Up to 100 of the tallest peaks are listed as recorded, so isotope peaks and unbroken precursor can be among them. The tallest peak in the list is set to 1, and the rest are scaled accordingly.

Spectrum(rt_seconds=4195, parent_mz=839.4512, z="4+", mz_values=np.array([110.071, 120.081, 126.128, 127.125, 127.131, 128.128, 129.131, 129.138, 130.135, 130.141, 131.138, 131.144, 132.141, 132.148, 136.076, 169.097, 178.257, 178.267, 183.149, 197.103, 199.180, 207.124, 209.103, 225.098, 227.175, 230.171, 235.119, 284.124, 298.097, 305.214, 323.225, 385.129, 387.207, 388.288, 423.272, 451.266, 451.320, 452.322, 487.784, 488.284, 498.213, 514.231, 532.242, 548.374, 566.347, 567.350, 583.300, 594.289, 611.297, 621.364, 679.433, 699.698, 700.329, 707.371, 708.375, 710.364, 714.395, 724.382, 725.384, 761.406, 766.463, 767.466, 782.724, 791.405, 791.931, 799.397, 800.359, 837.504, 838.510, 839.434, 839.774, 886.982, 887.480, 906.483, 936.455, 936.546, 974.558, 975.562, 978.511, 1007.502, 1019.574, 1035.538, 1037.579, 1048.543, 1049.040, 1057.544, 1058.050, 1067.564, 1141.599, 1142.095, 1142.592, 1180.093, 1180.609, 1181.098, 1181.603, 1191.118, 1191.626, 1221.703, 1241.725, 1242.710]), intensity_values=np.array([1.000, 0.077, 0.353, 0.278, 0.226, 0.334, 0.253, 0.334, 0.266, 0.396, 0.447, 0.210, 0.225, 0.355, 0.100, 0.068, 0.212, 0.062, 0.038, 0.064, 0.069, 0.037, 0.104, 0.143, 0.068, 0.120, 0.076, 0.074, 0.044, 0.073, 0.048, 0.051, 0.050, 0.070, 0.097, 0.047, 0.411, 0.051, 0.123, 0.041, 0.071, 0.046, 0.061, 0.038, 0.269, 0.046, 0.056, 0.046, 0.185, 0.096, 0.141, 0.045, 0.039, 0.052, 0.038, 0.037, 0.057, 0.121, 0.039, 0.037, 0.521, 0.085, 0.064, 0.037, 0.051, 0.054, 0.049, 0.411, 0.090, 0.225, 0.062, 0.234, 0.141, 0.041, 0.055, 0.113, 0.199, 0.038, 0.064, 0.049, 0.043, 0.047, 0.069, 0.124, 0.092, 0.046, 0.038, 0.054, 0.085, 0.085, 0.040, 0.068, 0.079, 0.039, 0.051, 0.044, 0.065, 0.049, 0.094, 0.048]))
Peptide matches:
#1 LLSHC(+57.02)LLVTLASHHPADFTPAVHASLDK(+304.21) | 0.99
PTMs: carbamidomethylation on C5 and a TMTpro tag on K28
Calculated mass: 3353.7879 Da
Precursor error: -3.6 ppm
Order taken from the database: S3-H4, L7-V8, L10-A11, S12-H14, P15-T19, P20-A21
Fragment assignments: 110.071 = immonium H | 120.081 = immonium F | 126.128 = reporter ion | 127.125 = reporter ion | 127.131 = reporter ion | 128.128 = reporter ion | 129.131 = reporter ion | 129.138 = reporter ion | 130.135 = reporter ion | 130.141 = reporter ion | 131.138 = reporter ion | 131.144 = reporter ion | 132.141 = reporter ion | 132.148 = reporter ion | 169.097 = PA internal | 197.103 = SH-CO internal | 199.180 = a2 | 207.124 = HP-CO internal | 209.103 = HA internal | 225.098 = SH internal | 227.175 = b2 | 235.119 = HP internal | 284.124 = PAD internal | 298.097 = HC(+57.02) internal | 305.214 = cleaved tag | 385.129 = SHC(+57.02) internal | 387.207 = C(+57.02)LL internal | 423.272 = a4 | 451.266 = b4 | 451.320 = y1 | 452.322 = y1 isotope | 487.784 = y6++ | 488.284 = y6++ isotope | 498.213 = LSHC(+57.02) internal | 532.242 = PADFT internal | 566.347 = y2 | 567.350 = y2 isotope | 583.300 = a5 | 611.297 = b5 | 621.364 = y9++ | 679.433 = y3 | 714.395 = b13-H2O++ | 724.382 = b6 | 725.384 = b6 isotope | 761.406 = b21+++ | 766.463 = y4 | 767.466 = y4 isotope | 791.931 = b14++ | 837.504 = y5 | 838.510 = y5 isotope | 886.982 = y14++ | 887.480 = y14++ isotope | 936.546 = b8 | 974.558 = y6 | 975.562 = y6 isotope | 1019.574 = b9-H2O | 1037.579 = b9 | 1048.543 = b19-H2O++ | 1049.040 = b19-H2O++ isotope | 1057.544 = b19++ | 1058.050 = b19++ isotope | 1067.564 = y17++ | 1141.599 = b21++ | 1142.095 = b21++ isotope | 1142.592 = b21++ 2nd isotope | 1191.118 = b22++ | 1191.626 = b22++ isotope | 1221.703 = b11 | 1241.725 = y9

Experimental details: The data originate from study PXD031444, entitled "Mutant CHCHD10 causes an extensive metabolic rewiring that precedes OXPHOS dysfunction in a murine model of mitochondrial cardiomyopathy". Sample origin: Mus musculus. Experimental condition: material: heart. Digested with trypsin. MS instrument: Orbitrap Fusion Lumos | fragmentation: HCD.